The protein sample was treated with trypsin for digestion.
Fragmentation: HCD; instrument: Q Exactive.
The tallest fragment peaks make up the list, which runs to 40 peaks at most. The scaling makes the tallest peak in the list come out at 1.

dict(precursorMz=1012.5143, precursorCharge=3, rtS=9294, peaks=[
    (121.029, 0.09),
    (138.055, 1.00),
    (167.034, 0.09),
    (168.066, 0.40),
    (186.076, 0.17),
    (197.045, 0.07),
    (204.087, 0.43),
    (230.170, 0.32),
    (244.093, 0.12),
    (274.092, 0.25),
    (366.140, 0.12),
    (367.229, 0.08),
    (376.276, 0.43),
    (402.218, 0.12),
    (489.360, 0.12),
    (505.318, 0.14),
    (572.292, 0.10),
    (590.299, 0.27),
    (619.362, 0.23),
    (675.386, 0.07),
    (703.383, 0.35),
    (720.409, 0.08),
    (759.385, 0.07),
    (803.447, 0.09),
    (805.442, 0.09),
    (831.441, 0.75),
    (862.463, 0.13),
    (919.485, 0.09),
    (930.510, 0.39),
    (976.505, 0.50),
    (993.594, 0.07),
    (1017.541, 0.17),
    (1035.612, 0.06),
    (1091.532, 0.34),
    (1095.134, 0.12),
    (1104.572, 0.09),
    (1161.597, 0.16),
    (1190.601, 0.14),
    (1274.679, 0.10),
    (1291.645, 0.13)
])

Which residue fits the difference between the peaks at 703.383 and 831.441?
Observed 128.058, residue mass 128.059, matched to glutamine (Q).

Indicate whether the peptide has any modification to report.
Yes. What should be reported: a TMT 6/10/11-plex tag on the N-terminus, deamidation on N18 and a TMT 6/10/11-plex tag on K25.

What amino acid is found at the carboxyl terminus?
K = lysine.

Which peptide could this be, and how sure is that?
1. [TMT6plex]-GDSTLQVSSGLNENLTVN[Deamidated]GGGWNEK[TMT6plex] - 0.99

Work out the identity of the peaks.
- 376.276: y1
- 505.318: y2
- 619.362: y3
- 805.442: y4
- 862.463: y5
- 919.485: y6
- 976.505: y7
- 1091.532: y8
- 1190.601: y9
- 1291.645: y10
- 402.218: b2
- 590.299: b4
- 703.383: b5
- 831.441: b6
- 930.510: b7
- 1017.541: b8
- 1104.572: b9
- 1161.597: b10
- 1274.679: b11
- 572.292: b4-H2O
- 675.386: a5
- 803.447: a6
- 244.093: internal NE
- 230.170: intact tag

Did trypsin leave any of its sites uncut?
Count: 0.